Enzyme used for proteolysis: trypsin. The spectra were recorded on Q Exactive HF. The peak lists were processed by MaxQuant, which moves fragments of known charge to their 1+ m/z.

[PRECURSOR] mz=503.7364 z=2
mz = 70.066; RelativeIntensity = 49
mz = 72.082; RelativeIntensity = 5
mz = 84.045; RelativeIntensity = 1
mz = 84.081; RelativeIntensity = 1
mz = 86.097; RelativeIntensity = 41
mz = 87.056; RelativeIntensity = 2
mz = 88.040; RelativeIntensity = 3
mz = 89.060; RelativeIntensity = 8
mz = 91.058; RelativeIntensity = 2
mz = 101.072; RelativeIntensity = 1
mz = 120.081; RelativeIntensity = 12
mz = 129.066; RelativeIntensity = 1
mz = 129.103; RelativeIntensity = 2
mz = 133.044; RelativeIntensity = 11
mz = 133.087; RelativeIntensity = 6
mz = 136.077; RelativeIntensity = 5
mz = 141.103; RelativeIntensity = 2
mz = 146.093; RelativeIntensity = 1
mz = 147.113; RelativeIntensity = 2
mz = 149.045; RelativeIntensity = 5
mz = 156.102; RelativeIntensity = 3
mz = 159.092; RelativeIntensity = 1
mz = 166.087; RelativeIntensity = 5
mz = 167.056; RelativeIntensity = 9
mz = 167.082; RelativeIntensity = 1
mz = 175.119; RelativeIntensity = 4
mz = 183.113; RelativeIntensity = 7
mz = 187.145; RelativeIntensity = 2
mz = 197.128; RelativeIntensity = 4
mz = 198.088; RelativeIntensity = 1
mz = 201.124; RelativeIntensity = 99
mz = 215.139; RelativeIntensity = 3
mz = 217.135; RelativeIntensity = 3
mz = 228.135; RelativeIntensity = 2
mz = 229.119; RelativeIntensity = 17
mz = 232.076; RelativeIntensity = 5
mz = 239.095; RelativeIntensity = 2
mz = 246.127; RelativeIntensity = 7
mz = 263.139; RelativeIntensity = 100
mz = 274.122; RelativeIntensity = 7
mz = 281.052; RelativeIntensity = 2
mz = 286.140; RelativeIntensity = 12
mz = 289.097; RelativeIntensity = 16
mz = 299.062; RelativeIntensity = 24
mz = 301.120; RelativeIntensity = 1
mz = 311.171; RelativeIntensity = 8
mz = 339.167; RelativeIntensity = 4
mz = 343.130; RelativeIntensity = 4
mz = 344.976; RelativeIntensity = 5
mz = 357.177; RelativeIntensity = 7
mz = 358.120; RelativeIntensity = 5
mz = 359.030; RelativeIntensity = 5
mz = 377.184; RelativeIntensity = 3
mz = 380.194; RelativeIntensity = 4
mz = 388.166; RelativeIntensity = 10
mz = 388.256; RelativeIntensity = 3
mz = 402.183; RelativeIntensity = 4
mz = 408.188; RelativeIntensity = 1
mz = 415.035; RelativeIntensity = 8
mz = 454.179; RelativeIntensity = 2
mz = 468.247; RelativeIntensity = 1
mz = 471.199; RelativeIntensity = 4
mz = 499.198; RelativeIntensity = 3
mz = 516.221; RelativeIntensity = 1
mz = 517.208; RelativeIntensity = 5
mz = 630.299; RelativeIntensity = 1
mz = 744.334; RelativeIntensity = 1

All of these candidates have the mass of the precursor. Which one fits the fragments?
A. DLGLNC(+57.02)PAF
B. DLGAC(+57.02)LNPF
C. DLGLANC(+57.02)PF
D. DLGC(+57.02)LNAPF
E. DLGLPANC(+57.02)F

B

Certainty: 99%
Assigned peaks: 70.066: Imm-P | 86.097: Imm-L/I | 87.056: Imm-N | 88.040: a1 | 101.072: internal GA-28 | 120.081: Imm-F | 129.066: internal GA | 133.044: Imm-C(cam) | 166.087: y1 | 201.124: a2 | 228.135: internal LN | 229.119: b2 | 232.076: internal AC(+57.02) | 246.127: internal C(+57.02)L-28 | 263.139: y2 | 274.122: internal C(+57.02)L | 286.140: b3 | 289.097: internal GAC(+57.02) | 339.167: b4-18 | 357.177: b4 | 377.184: y3 | 388.166: internal C(+57.02)LN | 402.183: internal LGAC(+57.02) | 499.198: b5-18 | 517.208: b5 | 630.299: b6 | 744.334: b7